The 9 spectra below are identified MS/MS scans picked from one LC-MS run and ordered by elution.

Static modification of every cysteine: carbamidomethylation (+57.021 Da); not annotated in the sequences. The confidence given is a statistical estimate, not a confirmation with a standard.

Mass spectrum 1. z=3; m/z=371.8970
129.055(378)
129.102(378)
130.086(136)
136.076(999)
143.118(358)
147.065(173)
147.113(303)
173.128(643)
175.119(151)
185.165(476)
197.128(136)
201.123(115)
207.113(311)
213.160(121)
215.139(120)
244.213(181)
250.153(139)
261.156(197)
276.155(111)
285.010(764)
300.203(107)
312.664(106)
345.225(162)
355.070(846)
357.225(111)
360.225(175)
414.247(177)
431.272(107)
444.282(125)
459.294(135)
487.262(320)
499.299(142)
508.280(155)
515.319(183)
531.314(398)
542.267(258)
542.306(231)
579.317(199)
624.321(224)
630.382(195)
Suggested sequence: RTVGQIVVNK (0.90)
Fragment annotation:
129.102,y1-H2O
130.086,y1-NH3
147.113,y1
261.156,y2
357.225,b3
360.225,y3
414.247,b4
459.294,y4
542.306,b5

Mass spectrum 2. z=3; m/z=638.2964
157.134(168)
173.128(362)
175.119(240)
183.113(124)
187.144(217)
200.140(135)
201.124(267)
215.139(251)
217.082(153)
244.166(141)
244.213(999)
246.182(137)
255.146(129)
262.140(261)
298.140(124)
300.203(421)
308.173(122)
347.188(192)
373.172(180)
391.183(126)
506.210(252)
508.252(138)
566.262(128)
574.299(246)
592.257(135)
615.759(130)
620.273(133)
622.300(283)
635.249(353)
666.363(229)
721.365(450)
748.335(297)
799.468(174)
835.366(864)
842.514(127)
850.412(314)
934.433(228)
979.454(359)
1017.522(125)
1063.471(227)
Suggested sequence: LGHAENVEEVSIEDEDK (0.99)
Fragment annotation:
173.128,internal SI-CO
183.113,internal SI-H2O
201.124,internal SI
262.140,y2
308.173,b3
373.172,y3-H2O
391.183,y3
506.210,y4
508.252,b5
622.300,b6
635.249,y5
721.365,b7
748.335,y6
835.366,y7
850.412,b8
934.433,y8
979.454,b9
1063.471,y9

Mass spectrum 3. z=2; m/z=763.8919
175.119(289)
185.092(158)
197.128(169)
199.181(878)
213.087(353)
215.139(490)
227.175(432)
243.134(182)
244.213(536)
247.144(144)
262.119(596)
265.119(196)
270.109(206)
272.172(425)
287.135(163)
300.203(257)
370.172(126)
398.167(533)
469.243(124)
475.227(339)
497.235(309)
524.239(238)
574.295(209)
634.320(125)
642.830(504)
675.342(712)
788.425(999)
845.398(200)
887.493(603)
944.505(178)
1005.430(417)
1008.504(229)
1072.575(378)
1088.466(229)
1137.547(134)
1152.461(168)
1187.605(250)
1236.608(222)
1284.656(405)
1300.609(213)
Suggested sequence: IIYEGTNLVTEM[+15.9949]K (0.90)
Fragment annotation:
199.181,a2
227.175,b2
524.239,y4
944.505,y9-CH4SO
1008.504,y9
1137.547,y10
1236.608,y11-CH4SO
1300.609,y11

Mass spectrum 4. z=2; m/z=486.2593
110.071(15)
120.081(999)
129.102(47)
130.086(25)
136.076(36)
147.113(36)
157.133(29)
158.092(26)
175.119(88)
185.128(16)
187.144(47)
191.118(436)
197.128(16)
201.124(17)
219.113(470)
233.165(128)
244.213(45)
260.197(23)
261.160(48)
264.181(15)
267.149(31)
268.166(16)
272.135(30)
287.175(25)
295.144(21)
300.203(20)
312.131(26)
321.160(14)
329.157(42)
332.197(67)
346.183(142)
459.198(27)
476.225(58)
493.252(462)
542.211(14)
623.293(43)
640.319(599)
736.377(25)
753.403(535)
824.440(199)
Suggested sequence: FALFFGNR (0.99)
Fragment annotation:
120.081,F immonium
157.133,internal AL-CO
158.092,y1-NH3
175.119,y1
185.128,internal AL
191.118,a2
219.113,b2
233.165,internal LF-CO
261.160,internal LF
267.149,internal FF-CO
272.135,y2-NH3
295.144,internal FF
329.157,y3-NH3
332.197,b3
346.183,y3
476.225,y4-NH3
493.252,y4
623.293,y5-NH3
640.319,y5
736.377,y6-NH3
753.403,y6
824.440,y7

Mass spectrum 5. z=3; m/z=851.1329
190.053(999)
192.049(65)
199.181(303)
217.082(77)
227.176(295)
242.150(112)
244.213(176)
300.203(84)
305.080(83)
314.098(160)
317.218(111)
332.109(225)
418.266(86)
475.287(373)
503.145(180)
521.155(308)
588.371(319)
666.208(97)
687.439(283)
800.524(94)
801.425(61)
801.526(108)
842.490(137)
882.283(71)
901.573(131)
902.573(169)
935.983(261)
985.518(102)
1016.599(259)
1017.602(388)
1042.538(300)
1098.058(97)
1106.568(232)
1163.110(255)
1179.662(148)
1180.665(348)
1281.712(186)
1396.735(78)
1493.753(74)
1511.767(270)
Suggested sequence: LLLQNVCLIRDEQNPNLFVPR (0.90)
Fragment annotation:
199.181,a2
227.176,b2
842.490,y7
935.983,y15++
985.518,y16++
1042.538,y17++
1098.058,y18-NH3++
1106.568,y18++
1163.110,y19++

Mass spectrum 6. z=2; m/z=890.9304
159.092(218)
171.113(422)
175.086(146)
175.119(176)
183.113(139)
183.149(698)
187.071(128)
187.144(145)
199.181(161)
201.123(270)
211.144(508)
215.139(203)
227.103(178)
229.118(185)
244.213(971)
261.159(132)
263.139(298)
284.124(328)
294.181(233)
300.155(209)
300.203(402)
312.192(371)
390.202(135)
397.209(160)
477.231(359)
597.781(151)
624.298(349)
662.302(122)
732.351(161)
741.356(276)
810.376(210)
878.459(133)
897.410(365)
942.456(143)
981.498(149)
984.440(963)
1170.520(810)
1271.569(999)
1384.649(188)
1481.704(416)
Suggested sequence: IGEPLTWSSWFSNEK (0.99)
Fragment annotation:
159.092,W immonium
171.113,b2
183.149,internal PL-CO
187.071,internal GE
187.144,internal LT-CO
211.144,internal PL
215.139,internal LT
227.103,internal EP
284.124,internal GEP
294.181,internal PLT-H2O
300.155,b3
312.192,internal PLT
390.202,y3
397.209,b4
477.231,y4
624.298,y5
732.351,y12-H2O++
741.356,y12++
810.376,y6
897.410,y7
984.440,y8
1170.520,y9
1271.569,y10
1384.649,y11
1481.704,y12

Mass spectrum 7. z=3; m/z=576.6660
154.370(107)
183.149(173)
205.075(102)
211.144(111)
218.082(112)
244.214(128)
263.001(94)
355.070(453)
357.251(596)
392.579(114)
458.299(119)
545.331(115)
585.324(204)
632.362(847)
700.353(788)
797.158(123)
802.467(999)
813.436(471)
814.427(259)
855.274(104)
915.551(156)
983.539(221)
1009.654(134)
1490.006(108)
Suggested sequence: KDDLLDILGISSTPIK (0.99)
Fragment annotation:
183.149,internal PI-CO
211.144,internal PI
357.251,y3
458.299,y4
545.331,y5
585.324,b5
632.362,y6
700.353,b6
802.467,y8
813.436,b7
915.551,y9
983.539,b9

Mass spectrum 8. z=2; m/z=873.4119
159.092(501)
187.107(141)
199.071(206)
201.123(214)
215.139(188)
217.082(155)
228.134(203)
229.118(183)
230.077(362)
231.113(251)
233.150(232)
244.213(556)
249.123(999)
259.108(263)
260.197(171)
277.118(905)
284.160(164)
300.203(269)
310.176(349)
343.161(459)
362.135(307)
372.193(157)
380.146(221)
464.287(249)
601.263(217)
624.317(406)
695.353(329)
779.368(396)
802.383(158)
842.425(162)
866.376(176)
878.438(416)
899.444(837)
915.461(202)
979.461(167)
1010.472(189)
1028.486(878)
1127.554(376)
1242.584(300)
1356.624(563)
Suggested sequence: EFINDVEGFACGFLK (0.99)
Fragment annotation:
201.123,internal VE-CO
228.134,internal IN
229.118,internal VE
230.077,internal ND
249.123,a2
259.108,b2-H2O
260.197,y2
277.118,b2
343.161,internal IND
372.193,b3-H2O
464.287,y4
601.263,b5-H2O
624.317,y5
695.353,y6
842.425,y7
899.444,y8
1010.472,y9-H2O
1028.486,y9
1127.554,y10
1242.584,y11
1356.624,y12

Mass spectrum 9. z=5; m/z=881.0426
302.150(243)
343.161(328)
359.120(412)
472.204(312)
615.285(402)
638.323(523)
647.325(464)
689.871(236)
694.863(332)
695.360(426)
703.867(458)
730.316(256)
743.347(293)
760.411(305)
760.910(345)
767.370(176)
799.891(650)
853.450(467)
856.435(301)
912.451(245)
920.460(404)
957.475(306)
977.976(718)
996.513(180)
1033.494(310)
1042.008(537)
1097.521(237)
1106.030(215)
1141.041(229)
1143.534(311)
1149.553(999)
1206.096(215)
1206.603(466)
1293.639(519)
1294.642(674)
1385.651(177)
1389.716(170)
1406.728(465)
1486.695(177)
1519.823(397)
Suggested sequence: LGENLNTVHEVSLIINDEISQQDQIINEVADKVDHTDSR (0.90)
Fragment annotation:
343.161,internal IND
359.120,internal NDE
472.204,internal INDE
615.285,y5
638.323,b12-H2O++
647.325,b12++
694.863,b13-H2O++
695.360,b13-NH3++
703.867,b13++
730.316,y6
743.347,y13++
760.411,b14++
760.910,b14++ iso1
799.891,y14++
856.435,y15++
920.460,y16++
957.475,y8
977.976,y17++
1033.494,y18-NH3++
1042.008,y18++
1097.521,y19-NH3++
1106.030,y19++
1141.041,y20-NH3++
1143.534,y10
1149.553,y20++
1206.096,y21++
1206.603,b11
1293.639,b12
1294.642,b12 iso1
1389.716,b13-NH3
1406.728,b13
1519.823,b14

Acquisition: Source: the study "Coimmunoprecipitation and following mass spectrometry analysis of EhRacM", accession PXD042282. The sample material stems from Entamoeba histolytica HM-1:IMSS. DSP crosslinking, anti-HA agarose immunoprecipitation, HA-peptide elution; SP3 cleanup, reduction/alkylation, on-bead trypsin digestion; nanoLC C18 reverse-phase, Orbitrap Fusion Lumos DDA with HCD; Mascot/Scaffold search. Experimental condition: strain: HM-1:IMSS; material: trophozoites; genotype: empty vector (pEhEx-HA mock); treatment: DSP crosslinking; medium: BIS medium; extract: anti-HA co-immunoprecipitation eluate. Digestion of the proteins employed trypsin. Mass spectrometer: Orbitrap Fusion Lumos.